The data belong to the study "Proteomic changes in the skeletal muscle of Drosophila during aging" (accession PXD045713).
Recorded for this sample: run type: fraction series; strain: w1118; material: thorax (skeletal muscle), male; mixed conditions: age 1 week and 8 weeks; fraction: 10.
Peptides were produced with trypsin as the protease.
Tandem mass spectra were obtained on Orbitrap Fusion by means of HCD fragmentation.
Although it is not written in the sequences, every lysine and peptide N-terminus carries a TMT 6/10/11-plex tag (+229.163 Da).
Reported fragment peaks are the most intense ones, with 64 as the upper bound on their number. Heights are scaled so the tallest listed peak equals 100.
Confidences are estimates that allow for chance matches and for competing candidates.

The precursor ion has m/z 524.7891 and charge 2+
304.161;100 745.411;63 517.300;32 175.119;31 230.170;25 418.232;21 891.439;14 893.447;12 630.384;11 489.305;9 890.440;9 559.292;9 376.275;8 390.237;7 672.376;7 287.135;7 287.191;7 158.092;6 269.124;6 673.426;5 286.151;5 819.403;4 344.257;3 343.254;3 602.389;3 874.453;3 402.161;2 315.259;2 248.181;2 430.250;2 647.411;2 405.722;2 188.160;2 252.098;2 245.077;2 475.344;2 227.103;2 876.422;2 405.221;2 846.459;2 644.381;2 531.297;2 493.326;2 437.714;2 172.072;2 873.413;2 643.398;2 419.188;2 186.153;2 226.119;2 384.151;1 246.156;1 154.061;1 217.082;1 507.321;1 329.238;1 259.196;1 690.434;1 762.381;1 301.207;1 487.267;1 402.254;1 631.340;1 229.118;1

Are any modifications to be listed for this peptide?
Negative.

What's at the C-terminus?
Arginine, R.

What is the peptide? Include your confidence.
GMVIDER (prob. 0.99)

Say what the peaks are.
158.092,y1-NH3
175.119,y1
217.082,internal DE-CO
229.118,internal ID
230.170,intact tag
245.077,internal DE
259.196,a1
286.151,y2-H2O
287.135,y2-NH3
287.191,b1
304.161,y2
390.237,a2
402.161,y3-NH3
418.232,b2
419.188,y3
489.305,a3
517.300,b3
602.389,a4
630.384,b4
631.340,y5
745.411,b5
762.381,y6
846.459,a6
874.453,b6

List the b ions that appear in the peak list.
b1, b2, b3, b4, b5 and b6.

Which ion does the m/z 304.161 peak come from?
The ion observed at m/z 304.161 is y2. It represents the last 2 residues (ER), charge 1+.